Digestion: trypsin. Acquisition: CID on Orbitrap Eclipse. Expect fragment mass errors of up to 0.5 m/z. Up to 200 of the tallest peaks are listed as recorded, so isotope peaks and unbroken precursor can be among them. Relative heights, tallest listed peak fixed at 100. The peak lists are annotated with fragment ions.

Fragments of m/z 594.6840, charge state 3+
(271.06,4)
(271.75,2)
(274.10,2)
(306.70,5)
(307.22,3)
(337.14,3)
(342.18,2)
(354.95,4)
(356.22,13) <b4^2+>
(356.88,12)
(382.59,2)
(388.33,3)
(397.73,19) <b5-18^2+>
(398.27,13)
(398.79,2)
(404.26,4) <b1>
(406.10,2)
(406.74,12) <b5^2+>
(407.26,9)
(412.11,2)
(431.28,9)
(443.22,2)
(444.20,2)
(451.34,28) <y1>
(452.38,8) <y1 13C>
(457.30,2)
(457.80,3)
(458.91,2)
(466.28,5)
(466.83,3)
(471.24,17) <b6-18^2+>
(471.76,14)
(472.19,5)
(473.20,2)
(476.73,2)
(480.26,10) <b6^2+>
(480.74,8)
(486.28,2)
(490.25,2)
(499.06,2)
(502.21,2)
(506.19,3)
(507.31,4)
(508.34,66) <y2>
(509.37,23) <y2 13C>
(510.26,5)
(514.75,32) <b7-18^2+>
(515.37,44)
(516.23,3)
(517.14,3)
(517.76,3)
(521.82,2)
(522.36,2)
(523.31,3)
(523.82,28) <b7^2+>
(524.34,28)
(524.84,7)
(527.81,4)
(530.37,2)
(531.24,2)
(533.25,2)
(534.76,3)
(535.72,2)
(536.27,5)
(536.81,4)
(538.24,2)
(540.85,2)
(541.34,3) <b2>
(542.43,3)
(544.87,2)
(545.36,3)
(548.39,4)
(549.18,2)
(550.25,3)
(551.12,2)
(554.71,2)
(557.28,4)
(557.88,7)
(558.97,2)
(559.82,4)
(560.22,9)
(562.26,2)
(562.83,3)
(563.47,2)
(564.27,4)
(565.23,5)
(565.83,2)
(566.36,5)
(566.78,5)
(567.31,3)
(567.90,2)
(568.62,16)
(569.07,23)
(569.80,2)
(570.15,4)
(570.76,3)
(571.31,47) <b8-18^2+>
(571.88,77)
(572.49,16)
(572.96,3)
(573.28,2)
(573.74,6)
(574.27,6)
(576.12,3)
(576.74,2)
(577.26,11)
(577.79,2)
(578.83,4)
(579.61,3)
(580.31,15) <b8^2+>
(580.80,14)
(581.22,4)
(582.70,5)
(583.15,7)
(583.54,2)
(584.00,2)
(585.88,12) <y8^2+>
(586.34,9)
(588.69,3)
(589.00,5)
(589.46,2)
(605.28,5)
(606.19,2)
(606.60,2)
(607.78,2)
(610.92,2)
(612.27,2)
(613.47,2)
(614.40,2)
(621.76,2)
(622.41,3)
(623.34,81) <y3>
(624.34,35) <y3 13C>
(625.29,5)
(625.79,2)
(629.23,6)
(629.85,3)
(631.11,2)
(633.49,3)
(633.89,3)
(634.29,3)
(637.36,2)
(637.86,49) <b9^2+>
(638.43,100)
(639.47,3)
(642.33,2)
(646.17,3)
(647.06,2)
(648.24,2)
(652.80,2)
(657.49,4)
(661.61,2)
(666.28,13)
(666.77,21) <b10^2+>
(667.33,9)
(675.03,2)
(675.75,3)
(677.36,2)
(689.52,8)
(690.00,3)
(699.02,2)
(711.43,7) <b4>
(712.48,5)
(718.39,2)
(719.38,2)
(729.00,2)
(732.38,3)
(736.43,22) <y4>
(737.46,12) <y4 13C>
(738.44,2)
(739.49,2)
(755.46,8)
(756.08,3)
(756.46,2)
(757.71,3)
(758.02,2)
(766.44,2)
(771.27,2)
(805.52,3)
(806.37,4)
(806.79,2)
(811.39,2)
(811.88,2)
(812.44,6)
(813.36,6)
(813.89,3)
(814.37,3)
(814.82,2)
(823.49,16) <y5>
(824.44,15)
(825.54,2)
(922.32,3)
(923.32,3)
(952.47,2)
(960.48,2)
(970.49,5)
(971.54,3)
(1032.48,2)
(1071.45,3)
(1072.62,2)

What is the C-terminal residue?
K (lysine).

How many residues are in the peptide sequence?
11 residues.

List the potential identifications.
- [TMTpro]-VHAVTFSLDGK[TMTpro] | 99%

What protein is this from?
Geranylgeranyl diphosphate reductase (KY5_0867c, A0A291Q323), residues 77 to 87.

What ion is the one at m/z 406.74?
m/z 406.74 = b5^2+; the first 5 residues (VHAVT), charge 2+.